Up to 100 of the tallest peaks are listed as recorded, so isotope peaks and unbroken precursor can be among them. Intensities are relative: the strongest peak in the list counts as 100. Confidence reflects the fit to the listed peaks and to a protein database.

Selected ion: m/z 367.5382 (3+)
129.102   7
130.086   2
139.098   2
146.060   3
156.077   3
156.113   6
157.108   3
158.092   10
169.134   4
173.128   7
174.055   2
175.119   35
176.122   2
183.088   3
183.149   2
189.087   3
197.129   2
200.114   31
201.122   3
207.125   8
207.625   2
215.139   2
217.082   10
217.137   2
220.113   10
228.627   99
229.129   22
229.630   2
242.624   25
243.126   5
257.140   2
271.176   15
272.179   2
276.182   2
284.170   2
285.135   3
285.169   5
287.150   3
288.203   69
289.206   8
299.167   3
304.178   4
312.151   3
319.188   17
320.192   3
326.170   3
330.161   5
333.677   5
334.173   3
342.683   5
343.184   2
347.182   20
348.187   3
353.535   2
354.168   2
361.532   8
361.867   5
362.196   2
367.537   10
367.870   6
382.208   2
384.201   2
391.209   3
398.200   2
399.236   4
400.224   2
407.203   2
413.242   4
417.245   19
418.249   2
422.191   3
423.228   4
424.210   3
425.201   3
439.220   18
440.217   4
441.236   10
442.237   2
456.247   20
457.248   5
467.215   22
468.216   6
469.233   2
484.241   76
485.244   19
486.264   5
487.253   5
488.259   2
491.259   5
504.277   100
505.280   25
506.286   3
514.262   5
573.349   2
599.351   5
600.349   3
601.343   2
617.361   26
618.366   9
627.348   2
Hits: {"GTPDITVEIR": "leaning, 70%"}
Neutral mass: 1099.593 Da
Labelled peaks: 175.12: y1, 288.20: y2, 417.25: y3, 617.36: y5, 484.24: b5, 157.11: y1-H2O, 158.09: y1-NH3, 271.18: y2-NH3, 399.24: y3-H2O, 599.35: y5-H2O, 456.25: a5, 361.53: precursor-H2O 3+, 367.54: precursor 3+, 326.17: int PDI, 176.12: y1 iso1, 272.18: y2-NH3 iso1, 289.21: y2 iso1, 361.87: precursor-H2O 3+ iso1, 367.87: precursor 3+ iso1, 418.25: y3 iso1, 457.25: a5 iso1, 485.24: b5 iso1, 600.35: y5-H2O iso1, 618.37: y5 iso1

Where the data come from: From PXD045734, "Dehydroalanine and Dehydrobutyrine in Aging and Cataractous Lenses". This one is from Homo sapiens. Recorded for this sample: material: lens fiber cells; extract: urea-insoluble fraction; lens region: inner nucleus. Digestion protease: trypsin. Acquisition details: instrument Q Exactive, fragmentation HCD.